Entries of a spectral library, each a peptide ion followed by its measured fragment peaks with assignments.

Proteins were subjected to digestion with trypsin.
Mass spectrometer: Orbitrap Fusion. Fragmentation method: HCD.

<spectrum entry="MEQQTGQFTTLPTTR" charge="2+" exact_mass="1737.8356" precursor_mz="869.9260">
<m_z>151.249 153.948 173.428 174.160 191.161 200.550 202.078 217.657 226.116 236.807 240.098 257.125 261.091 474.268 548.895 649.561 688.395 731.382 789.444 936.515 937.518 1021.494 1121.597 1222.649 1223.649 1350.703 1586.386</m_z>
<rel>10.70 11.43 87.89 17.15 12.41 11.16 46.26 13.10 12.71 13.82 17.57 23.30 11.87 100.00 14.44 14.55 23.54 17.19 25.17 40.60 44.14 16.63 64.60 46.00 47.73 17.27 14.15</rel>
<ion>"" "" "" "" "" "" "" "" "" "" "" "int. QQ" "b2" "y4" "" "" "y6" "" "y7" "y8" "y8+i" "" "y10" "y11" "y11+i" "y12" ""</ion>
</spectrum>
Posterior probability: 99%

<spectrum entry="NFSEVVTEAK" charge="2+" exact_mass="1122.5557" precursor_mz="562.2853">
<m_z>120.081 129.102 130.065 130.086 136.076 147.113 173.129 173.424 173.433 175.087 175.119 183.113 201.123 207.113 217.082 217.097 218.150 223.108 229.118 231.097 234.124 235.108 245.092 262.119 302.135 312.155 314.114 315.098 316.150 328.188 329.182 331.141 332.125 347.193 349.150 374.134 411.223 415.219 429.235 448.240 450.199 473.205 492.260 498.257 510.256 513.271 516.267 528.229 545.260 547.310 621.702 627.298 646.378 693.406 694.409 716.350 757.408 775.420 796.460 844.439 862.452 892.452 1010.527 1019.503</m_z>
<rel>48.12 14.32 11.77 5.09 10.11 10.55 3.46 3.72 5.61 13.99 2.98 4.28 7.38 3.69 10.13 24.93 20.39 5.13 4.39 3.81 100.00 4.95 9.84 22.17 4.26 3.67 4.20 5.26 12.83 2.51 9.16 7.53 3.36 6.16 5.15 3.31 4.30 3.35 2.49 27.32 2.34 4.49 2.84 3.57 7.06 4.73 2.65 5.02 3.22 22.95 2.78 6.22 21.41 6.47 9.05 2.61 4.80 13.89 2.47 6.62 59.47 3.15 2.99 11.65</rel>
<ion>"Imm-F" "y1-H2O" "" "y1-NH3" "" "y1" "" "" "" "" "" "" "y2-NH3" "int. FS-CO" "int. SE" "int. FS-H2O" "y2" "" "int. EV" "int. TE" "a2" "int. FS" "b2-NH3" "b2" "int. TEA" "" "" "" "int. SEV" "int. EVV" "y3-H2O" "b3-H2O" "b3-NH3" "y3" "b3" "" "" "int. SEVV" "int. EVVT" "y4" "" "" "" "" "" "" "" "" "" "y5" "" "" "y6" "" "" "" "y7-H2O" "y7" "" "y8-H2O" "y8" "" "" ""</ion>
</spectrum>
Posterior probability: 99%

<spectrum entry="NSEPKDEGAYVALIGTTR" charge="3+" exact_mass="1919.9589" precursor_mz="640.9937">
<m_z>173.429 175.119 187.144 187.672 202.078 230.893 245.290 249.160 269.880 270.109 283.072 288.119 311.013 331.125 377.213 401.401 409.351 425.050 434.237 464.704 489.623 527.245 546.237 547.321 598.284 637.473 660.406 731.443 761.348 809.840 816.420 830.512 857.361 860.413 880.426 882.451 928.403 931.460 1004.466 1091.466 1262.589 1313.277 1759.943</m_z>
<rel>60.30 11.29 10.16 5.05 20.15 5.80 5.68 9.88 6.12 7.31 6.57 10.36 6.29 6.43 9.66 6.54 7.04 6.48 100.00 10.04 7.80 10.11 16.36 71.83 29.44 7.02 44.41 83.40 41.14 7.02 8.20 24.46 7.46 9.93 18.41 10.47 56.84 8.28 11.21 43.29 7.15 6.48 7.90</rel>
<ion>"" "y1" "" "" "" "" "" "" "" "" "" "" "" "b3" "y3" "" "" "" "y4" "b9(2+)" "" "int. PKDEG" "b10(2+)" "y5" "int. PKDEGA" "" "y6" "y7" "" "" "" "y8" "b8" "" "" "" "b9" "" "" "b10" "" "" ""</ion>
</spectrum>
Posterior probability: 99%

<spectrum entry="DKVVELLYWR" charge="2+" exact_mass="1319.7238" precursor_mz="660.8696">
<m_z>120.081 121.709 126.827 127.087 129.102 130.352 141.102 144.200 147.113 148.717 169.097 173.424 173.434 175.119 184.108 186.124 186.484 198.123 202.078 209.092 226.119 227.103 229.118 244.129 246.182 256.166 259.451 291.167 310.115 315.203 325.187 326.171 342.204 343.198 344.172 355.233 361.199 378.198 425.143 442.268 455.288 474.907 491.283 507.235 524.216 524.263 571.310 581.830 637.347 643.066 643.936 750.431 879.473 978.542 1077.610 1178.572</m_z>
<rel>3.19 2.29 1.83 5.51 38.65 1.79 3.47 1.99 2.82 2.39 6.60 25.02 5.80 9.53 3.16 19.31 2.47 3.30 13.53 14.21 37.28 3.20 5.27 30.05 2.89 11.52 2.75 5.35 2.63 9.53 17.10 5.29 4.24 29.39 6.05 2.91 4.79 7.20 6.90 6.06 3.56 3.37 5.43 5.78 5.08 9.36 3.46 3.20 20.48 2.87 2.78 29.20 57.71 100.00 57.52 3.57</rel>
<ion>"" "" "" "" "" "" "" "" "" "" "" "" "" "y1" "" "" "" "" "" "" "b2-H2O" "b2-NH3" "int. VE" "b2" "" "" "" "" "" "a3" "b3-H2O" "b3-NH3" "int. VEL" "b3" "y2-NH3" "" "y2" "" "" "b4" "int. VELL" "" "" "y3-NH3" "" "y3" "b5" "" "y4" "" "" "y5" "y6" "y7" "y8" ""</ion>
</spectrum>
Posterior probability: 99%